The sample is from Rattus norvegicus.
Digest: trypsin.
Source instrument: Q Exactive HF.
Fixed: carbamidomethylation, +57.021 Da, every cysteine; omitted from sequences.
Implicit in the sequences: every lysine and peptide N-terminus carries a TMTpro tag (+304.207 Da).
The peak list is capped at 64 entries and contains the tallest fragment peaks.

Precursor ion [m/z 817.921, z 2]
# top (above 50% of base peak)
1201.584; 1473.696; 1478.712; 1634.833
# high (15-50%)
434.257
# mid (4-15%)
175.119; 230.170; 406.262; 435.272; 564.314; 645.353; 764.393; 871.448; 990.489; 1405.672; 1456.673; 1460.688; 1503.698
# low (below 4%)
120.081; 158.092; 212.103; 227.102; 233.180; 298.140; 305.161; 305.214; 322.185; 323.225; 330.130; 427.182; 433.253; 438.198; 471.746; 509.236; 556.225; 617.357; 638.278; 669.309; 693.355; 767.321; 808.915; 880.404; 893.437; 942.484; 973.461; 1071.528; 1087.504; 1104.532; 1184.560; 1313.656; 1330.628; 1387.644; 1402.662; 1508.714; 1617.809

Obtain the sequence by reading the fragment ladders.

Precursor (2+) at m/z 817.921: neutral mass 1633.827 Da.

y ions, from the C-terminus, starting at water plus a proton (19.018):
y1 175.119: +156.101 = R
y2 322.185: +147.066 = F
y3 435.272: +113.087 = L/I
y4 564.314: +129.042 = E
y5 693.355: +129.041 = E
y6 764.393: +71.038 = A
y7 893.437: +129.044 = E
y8 990.489: +97.052 = P
y9 1104.532: +114.043 = N
y10 1201.584: +97.052 = P
Remainder from the last y ion to MH+: 433.25 = E with the terminal +304.21

Beginning at a proton (1.007), read the b ions from the N-terminus:
b1 434.257: +433.250 = E with the terminal +304.21
b3 645.353: +211.096 = a gap that could be N + P
b5 871.448: +226.095 = a gap that could be E + P
b6 942.484: +71.036 = A
b7 1071.528: +129.044 = E
b9 1313.656: +242.128 = a gap that could be E + L/I
MH+ less water exceeds the last b ion by 303.17, corresponding to a gap that could be F + R

The peptide matched here is EPNPEAEELFR; its mass is calculated as 1633.827 Da. These steps cannot tell L from I.

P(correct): 99%
Identified fragments: 1634.833 [precursor], 1201.584 [y10], 434.257 [b1], 990.489 [y8], 764.393 [y6], 645.353 [b3], 175.119 [y1], 406.262 [a1], 564.314 [y4], 871.448 [b5], 435.272 [y3], 305.214 [tag ion], 1087.504 [y9-NH3], 305.161 [y2-NH3], 1184.560 [y10-NH3], 1071.528 [b7], 1104.532 [y9], 942.484 [b6], 120.081 [imm. F], 556.225 [int PEAEE], 298.140 [int PEA], 808.915 [precursor-H2O²⁺], 427.182 [int PEAE], 322.185 [y2], 1313.656 [b9], 638.278 [int PNPEAE], 693.355 [y5], 973.461 [y8-NH3], 617.357 [a3], 893.437 [y7], 669.309 [int PEAEEL], 438.198 [int PNPE], 158.092 [y1-NH3], 509.236 [int PNPEA], 330.130 [int EAE]